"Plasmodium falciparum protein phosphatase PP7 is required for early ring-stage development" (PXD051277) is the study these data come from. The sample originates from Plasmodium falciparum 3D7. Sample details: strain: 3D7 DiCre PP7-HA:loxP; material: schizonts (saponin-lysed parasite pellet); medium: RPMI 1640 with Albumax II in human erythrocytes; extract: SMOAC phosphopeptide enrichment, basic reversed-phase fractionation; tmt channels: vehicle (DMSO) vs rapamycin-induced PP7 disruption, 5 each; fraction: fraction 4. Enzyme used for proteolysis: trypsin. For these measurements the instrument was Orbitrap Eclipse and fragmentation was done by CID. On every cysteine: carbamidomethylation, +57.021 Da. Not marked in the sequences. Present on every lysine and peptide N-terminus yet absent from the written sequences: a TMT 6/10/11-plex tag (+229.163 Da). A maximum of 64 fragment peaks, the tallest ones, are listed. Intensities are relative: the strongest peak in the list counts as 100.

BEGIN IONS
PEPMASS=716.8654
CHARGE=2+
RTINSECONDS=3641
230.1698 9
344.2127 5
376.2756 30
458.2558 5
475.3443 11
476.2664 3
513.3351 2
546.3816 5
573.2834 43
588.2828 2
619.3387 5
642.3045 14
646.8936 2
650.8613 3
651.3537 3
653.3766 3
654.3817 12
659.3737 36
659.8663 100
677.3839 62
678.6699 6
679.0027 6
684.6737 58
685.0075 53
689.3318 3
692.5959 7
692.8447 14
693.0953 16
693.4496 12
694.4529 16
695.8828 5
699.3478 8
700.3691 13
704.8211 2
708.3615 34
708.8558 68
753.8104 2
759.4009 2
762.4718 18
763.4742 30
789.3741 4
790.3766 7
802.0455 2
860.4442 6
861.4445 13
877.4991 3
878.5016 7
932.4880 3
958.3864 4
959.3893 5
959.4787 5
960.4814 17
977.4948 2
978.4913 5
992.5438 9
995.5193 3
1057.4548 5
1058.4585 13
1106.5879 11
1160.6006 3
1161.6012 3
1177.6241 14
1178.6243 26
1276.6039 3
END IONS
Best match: NNDS[+79.9663]FAVK - confident, 99%
PTMs: phosphorylation on S4 | Calculated mass: 1431.7165 Da | Precursor error: -0.2 ppm | Cleavages seen: 7 of 7
Ion assignments: 573.2834 = b3, 376.2756 = y1, 762.4718 = y5-H3PO4, 642.3045 = b4-H3PO4, 693.4496 = y4, 475.3443 = y2, 230.1698 = tag ion, 860.4442 = y5, 959.4787 = b7-H3PO4, 458.2558 = b2, 1057.4548 = b7, 546.3816 = y3, 344.2127 = b1, 789.3741 = b5-H3PO4, 958.3864 = b6, 877.4991 = y6-H3PO4